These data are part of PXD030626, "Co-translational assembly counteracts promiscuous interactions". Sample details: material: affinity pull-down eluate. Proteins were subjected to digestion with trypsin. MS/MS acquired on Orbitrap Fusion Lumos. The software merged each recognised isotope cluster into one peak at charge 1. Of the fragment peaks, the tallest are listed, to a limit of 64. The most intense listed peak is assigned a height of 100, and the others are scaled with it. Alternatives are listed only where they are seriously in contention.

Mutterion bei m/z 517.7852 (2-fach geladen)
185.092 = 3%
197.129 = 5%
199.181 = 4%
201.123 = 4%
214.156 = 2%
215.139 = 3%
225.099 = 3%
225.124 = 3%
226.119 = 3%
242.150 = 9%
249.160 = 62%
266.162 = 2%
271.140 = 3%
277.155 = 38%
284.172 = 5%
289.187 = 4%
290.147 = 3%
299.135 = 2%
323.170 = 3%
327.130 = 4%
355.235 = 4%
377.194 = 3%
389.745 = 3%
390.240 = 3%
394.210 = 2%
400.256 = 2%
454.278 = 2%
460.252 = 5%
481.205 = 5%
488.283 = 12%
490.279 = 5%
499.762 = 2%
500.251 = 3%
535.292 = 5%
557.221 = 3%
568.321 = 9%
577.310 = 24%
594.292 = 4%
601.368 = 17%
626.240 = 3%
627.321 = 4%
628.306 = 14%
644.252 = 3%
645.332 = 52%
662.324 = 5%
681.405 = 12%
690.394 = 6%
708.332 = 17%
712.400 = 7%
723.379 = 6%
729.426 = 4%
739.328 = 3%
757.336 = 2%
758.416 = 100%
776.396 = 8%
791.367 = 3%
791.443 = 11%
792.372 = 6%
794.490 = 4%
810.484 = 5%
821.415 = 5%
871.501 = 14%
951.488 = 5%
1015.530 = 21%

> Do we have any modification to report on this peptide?
No modifications to list.

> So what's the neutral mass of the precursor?
1033.556 Da. Working: subtract the proton mass 1.00728 from the m/z, then multiply by 2.

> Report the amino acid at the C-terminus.
Arginine, R.

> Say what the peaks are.
290.15: y(2)
460.25: y(4)
645.33: y(6)
323.17: y(6) 2+
758.42: y(7)
871.50: y(8)
277.16: b(2)
390.24: b(3)
500.25: y(5)-NH3
627.32: y(6)-H2O
628.31: y(6)-NH3
249.16: a(2)
214.16: int. LQ-CO
242.15: int. LQ
355.24: int. LLQ

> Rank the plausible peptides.
YLLQGGLDR [confident]

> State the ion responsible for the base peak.
At m/z 758.416: y(7), corresponding to the last 7 residues (LQGGLDR), charge 1+.

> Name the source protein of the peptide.
Ribosome biogenesis protein NSA1 (NSA1, P53136), residues 374 to 382.

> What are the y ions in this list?
y2, y4, y6, y7 and y8.